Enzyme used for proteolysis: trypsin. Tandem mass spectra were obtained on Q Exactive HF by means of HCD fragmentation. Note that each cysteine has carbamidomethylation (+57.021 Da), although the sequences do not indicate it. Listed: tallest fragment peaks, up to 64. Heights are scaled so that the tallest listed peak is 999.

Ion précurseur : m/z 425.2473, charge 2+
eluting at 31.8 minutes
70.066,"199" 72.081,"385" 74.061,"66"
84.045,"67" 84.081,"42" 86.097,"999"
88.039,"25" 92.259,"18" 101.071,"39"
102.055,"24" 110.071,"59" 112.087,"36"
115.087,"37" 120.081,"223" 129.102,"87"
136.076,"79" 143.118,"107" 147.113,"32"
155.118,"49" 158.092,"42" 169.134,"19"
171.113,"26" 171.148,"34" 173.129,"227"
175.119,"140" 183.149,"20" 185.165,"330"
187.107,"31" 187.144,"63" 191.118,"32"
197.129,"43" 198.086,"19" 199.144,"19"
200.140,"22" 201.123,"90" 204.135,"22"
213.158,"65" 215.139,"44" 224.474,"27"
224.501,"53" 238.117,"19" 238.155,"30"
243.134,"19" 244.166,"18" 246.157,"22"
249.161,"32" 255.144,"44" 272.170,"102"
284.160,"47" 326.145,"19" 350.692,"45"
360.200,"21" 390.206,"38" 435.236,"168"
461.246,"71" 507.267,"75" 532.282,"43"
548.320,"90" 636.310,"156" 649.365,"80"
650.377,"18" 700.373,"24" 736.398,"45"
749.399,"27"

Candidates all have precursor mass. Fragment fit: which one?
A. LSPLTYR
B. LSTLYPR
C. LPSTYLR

Selected: B, LSTLYPR. b and y ions matched: 4 for A, 7 for B and 2 for C.

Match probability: 99%
Fragment annotation:
  70.066 imm. P
  74.061 imm. T
  86.097 imm. L/I
  112.087 imm. R-NH3
  136.076 imm. Y
  158.092 y1-NH3
  173.129 a2
  175.119 y1
  187.144 int. TL-CO
  197.129 int. TL-H2O
  201.123 b2
  215.139 int. TL
  255.144 y2-NH3
  272.170 y2
  284.160 b3-H2O
  435.236 y3
  548.320 y4
  649.365 y5
  736.398 y6